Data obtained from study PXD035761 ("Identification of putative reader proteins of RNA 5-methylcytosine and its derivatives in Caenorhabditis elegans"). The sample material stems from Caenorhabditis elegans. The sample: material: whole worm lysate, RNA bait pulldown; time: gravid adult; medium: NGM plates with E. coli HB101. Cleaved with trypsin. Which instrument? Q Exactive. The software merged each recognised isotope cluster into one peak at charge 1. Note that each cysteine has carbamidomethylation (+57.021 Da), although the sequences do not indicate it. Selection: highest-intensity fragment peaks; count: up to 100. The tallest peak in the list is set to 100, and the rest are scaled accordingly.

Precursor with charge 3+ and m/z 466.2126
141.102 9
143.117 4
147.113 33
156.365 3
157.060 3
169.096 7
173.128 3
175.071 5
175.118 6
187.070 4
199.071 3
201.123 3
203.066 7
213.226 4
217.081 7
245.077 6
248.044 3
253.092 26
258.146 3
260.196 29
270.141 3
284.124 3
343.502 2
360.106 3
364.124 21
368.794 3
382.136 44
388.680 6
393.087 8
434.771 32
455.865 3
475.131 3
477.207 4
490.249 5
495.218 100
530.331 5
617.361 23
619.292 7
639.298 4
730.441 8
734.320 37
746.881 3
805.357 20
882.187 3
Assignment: HDELPADEDDLK (confident, 99%)
Mods: none
Molecular formula: C58H89N15O25
Bonds covered: 9 of 11
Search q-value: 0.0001
Source protein: RRM domain-containing protein (rbm-25, H2L2D0)
Residues: 149-160
Organism: Caenorhabditis elegans
Neutral mass: 1395.616 Da
Residues the ladder does not order: H1-D2
Peak assignments:
* 141.10 = internal PA-28
* 147.11 = y1
* 169.10 = internal PA
* 187.07 = internal AD
* 217.08 = internal DE-28
* 245.08 = internal DE
* 253.09 = b2
* 260.20 = y2
* 284.12 = internal PAD
* 360.11 = internal DED
* 364.12 = b3-18
* 382.14 = b3
* 475.13 = internal DEDD
* 477.21 = b4-18
* 490.25 = y4
* 495.22 = b4
* 619.29 = y5
* 734.32 = y6
* 805.36 = y7